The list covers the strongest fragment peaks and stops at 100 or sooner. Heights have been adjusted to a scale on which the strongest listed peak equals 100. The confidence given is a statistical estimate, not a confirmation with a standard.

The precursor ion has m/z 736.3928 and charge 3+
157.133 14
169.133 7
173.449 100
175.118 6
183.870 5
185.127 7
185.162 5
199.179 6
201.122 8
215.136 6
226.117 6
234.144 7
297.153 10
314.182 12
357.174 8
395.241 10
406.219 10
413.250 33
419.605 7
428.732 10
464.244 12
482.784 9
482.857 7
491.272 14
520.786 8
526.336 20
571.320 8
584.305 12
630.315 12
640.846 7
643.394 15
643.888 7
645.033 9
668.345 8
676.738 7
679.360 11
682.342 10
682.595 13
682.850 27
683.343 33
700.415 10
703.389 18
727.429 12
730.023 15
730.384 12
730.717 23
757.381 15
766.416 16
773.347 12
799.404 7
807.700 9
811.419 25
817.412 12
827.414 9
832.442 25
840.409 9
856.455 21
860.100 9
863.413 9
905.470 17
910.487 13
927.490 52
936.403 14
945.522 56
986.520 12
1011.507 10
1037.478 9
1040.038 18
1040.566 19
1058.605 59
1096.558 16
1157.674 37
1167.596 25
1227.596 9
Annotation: 234.144 y2; 683.343 y6; 811.419 y7; 406.219 y7 2+; 910.487 y8; 491.272 y9 2+; 1096.558 y10; 1167.596 y11; 584.305 y11 2+; 640.846 y12 2+; 1040.038 y21 2+; 571.320 b6; 757.381 b8; 856.455 b9; 428.732 b9 2+; 927.490 b10; 464.244 b10 2+; 1040.566 b11; 520.786 b11 2+; 226.117 y4-NH3 2+; 905.470 b19-NH3 2+; 730.384 p-H2O 3+; 730.717 p-NH3 3+; 357.174 internal AADV; 413.250 internal AVKN
Proposed peptide: KGNVTAADVAIADAVKNTSFSK - 99%
Modified residues: none | Elemental formula: C95H159N27O33 | Theoretical neutral mass: 2206.1594 Da | Mass error: -1.3 ppm | Share of listed intensity explained: 37% | Measured neutral mass: 2206.157 Da | Stretches of unproven order: G2-A6, A7-D8, N17-F20, S21-K22

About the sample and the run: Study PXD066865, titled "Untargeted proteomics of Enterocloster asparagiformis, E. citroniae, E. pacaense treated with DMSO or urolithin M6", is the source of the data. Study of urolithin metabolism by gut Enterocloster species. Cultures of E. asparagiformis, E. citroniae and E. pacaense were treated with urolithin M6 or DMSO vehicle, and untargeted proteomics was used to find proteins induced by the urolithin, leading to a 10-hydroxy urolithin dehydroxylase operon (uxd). Enzymatic digestion was performed using trypsin. Data acquired on Orbitrap Fusion.